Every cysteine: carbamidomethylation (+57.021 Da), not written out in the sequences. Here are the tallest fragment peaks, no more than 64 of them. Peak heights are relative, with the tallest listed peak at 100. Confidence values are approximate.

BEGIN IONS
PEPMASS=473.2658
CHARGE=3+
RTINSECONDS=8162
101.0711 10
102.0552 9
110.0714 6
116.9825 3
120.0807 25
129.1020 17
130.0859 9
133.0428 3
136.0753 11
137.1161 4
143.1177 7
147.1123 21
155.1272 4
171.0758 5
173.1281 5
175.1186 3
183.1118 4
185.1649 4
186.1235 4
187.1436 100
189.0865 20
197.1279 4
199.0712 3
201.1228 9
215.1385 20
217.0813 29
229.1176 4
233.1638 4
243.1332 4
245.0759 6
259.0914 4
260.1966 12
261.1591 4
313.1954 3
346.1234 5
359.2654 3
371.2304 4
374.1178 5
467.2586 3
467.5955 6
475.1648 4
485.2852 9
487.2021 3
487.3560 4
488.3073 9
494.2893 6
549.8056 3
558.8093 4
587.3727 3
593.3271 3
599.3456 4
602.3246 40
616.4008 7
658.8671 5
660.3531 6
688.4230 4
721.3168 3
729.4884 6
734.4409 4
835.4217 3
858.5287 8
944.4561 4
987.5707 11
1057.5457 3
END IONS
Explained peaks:
mz,ion
147.1123,y1
260.1966,y2
359.2654,y3
487.3560,y4
616.4008,y5
729.4884,y6
858.5287,y7
987.5707,y8
494.2893,y8++
558.8093,y9++
602.3246,y10++
658.8671,y11++
215.1385,b2
129.1020,y1-H2O
130.0859,y1-NH3
485.2852,y8-H2O++
549.8056,y9-H2O++
197.1279,b2-H2O
187.1436,a2
467.2586,p-H2O+++
173.1281,int LS-CO
183.1118,int LS-H2O
189.0865,int SE-CO
199.0712,int SE-H2O
201.1228,int LS
217.0813,int SE
243.1332,int EI
259.0914,int EE
346.1234,int SEE
371.2304,int IEK
475.1648,int SEEE
102.0552,immonium E
Call: TLSEEEIEKVLK [almost certain, 99%]
Mods: none | Formula: C62H108N14O23 | Calculated monoisotopic mass: 1416.7712 Da | Share of listed intensity explained: 70% | Protein: Arylamine N-acetyltransferase 1 (NAT1, P18440) | Protein positions: 257-268 | Residues whose order the peaks leave open: none

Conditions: The sample comes from Homo sapiens. The sample: material: breast tumour tissue (FFPE) spiked with super-SILAC mix. Protease used: trypsin. Fragmentation used: HCD.